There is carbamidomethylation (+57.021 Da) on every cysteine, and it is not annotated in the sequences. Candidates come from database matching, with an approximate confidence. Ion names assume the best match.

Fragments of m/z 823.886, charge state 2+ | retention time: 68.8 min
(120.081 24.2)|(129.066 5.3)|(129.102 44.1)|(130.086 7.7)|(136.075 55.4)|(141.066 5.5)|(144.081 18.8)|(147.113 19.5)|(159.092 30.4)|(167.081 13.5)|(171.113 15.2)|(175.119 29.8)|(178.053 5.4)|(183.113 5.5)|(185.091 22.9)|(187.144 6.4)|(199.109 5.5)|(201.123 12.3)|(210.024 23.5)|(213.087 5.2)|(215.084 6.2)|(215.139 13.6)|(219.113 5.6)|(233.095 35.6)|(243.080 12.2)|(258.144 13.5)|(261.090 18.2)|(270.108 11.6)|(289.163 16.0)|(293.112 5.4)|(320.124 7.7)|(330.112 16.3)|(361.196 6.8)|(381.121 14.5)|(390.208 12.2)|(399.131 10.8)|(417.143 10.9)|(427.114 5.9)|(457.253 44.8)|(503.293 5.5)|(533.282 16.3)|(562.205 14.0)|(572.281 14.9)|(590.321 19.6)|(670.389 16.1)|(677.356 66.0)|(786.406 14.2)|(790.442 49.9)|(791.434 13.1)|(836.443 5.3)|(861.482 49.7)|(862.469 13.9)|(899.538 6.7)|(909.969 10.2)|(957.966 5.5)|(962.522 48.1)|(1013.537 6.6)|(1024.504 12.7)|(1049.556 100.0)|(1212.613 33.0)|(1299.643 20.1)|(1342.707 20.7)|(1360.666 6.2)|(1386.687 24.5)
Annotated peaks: 175.119 y1 +R; 289.163 y3 +GG; 390.208 y4 +T; 503.293 y5 +L; 590.321 y6 +S; 677.356 y7 +S; 790.442 y8 +L; 861.482 y9 +A; 962.522 y10 +T; 1049.556 y11 +S; 1212.613 y12 +Y; 1299.643 y13 +S; 1386.687 y14 +S; 261.090 b2 +EM; 243.080 b2-H2O; 330.112 b3-H2O; 417.143 b4-H2O; 233.095 a2; 320.124 a3; 183.113 int. LS-H2O; 187.144 int. LT-CO; 201.123 int. LS; 215.139 int. LT; 136.075 Y immonium
Matches:
  EMSSYSTALSSLTGGR - almost certain
Elemental formula: C67H111N19O27S; Calculated mass: 1645.7618 Da; Cleavages seen: 13 of 15; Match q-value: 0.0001; Measured neutral mass: 1645.757 Da

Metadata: Sample conditions: organism: human gut metagenome; material: feces; clinical group: healthy; extract: protein fraction from sequential DNA/RNA/protein extraction, in-gel tryptic digest. Proteolytic enzyme: trypsin. The experiment used Q Exactive HF as its mass spectrometer.